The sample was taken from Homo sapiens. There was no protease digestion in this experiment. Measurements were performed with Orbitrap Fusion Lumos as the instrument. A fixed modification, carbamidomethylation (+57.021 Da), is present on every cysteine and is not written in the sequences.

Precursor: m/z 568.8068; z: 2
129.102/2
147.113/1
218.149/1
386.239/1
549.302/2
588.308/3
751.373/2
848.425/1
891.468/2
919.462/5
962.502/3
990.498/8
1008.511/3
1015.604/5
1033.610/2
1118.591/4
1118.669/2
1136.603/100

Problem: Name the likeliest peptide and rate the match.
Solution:
  STRKDYPAAK (near certain, 99%)

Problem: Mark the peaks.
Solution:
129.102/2 y1-18
147.113/1 y1
218.149/1 y2
386.239/1 y4
549.302/2 y5
588.308/3 b5
751.373/2 b6
848.425/1 b7
891.468/2 a8
919.462/5 b8
962.502/3 a9
990.498/8 b9
1008.511/3 ?
1015.604/5 ?
1033.610/2 ?
1118.591/4 ?
1118.669/2 ?
1136.603/100 precursor

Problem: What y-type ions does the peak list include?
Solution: y1, y2, y4 and y5.

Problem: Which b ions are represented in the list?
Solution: b5, b6, b7, b8 and b9.

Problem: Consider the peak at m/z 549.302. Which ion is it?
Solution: m/z 549.302 is labelled y5, which refers to the last 5 residues (YPAAK), charge 1+.

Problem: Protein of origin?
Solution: Myc proto-oncogene protein (MYC, P01106), residues 329 to 338.